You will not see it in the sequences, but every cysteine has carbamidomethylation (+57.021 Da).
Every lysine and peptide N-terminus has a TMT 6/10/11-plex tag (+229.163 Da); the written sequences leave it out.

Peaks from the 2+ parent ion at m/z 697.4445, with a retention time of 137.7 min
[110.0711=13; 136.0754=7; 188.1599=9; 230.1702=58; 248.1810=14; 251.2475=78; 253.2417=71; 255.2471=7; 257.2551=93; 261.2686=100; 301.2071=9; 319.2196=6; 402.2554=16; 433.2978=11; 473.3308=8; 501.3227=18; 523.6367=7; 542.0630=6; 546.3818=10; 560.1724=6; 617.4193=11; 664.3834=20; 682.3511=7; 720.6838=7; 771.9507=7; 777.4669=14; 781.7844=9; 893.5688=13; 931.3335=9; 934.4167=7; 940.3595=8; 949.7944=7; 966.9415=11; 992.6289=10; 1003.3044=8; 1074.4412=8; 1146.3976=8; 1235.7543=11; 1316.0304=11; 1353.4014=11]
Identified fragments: 136.0754: Imm-Y, 230.1702: tag ion, 301.2071: b1, 402.2554: b2, 433.2978: y2, 473.3308: a3, 501.3227: b3, 546.3818: y3, 617.4193: y4, 664.3834: b4, 777.4669: b5, 893.5688: y6, 992.6289: y7
Assignment: ATVYLALGK - very high
Modified residues: only the fixed ones
Chemical formula: C60[13C]8H114N12[15N]2O16
Monoisotopic mass: 1392.8746 Da
Cleavages seen: 7 of 8
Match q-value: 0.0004
Protein: DnaJ homolog subfamily C member 3 (MGAL_10B059876, A0A8B6BPW4)
Position in protein: 79-87
Residues whose order the peaks leave open: G8-K9

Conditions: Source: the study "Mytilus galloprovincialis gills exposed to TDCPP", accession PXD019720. Species sampled: Mytilus galloprovincialis. Recorded for this sample: run type: fraction series; material: gills; mixed conditions: control, solvent control (acetone) and TDCPP 10 µg/L at 7 and 28 days; extract: high pH reversed-phase peptide fraction; fraction: fraction 8. Proteins were cut into peptides with trypsin. Instrument | LTQ Orbitrap Elite.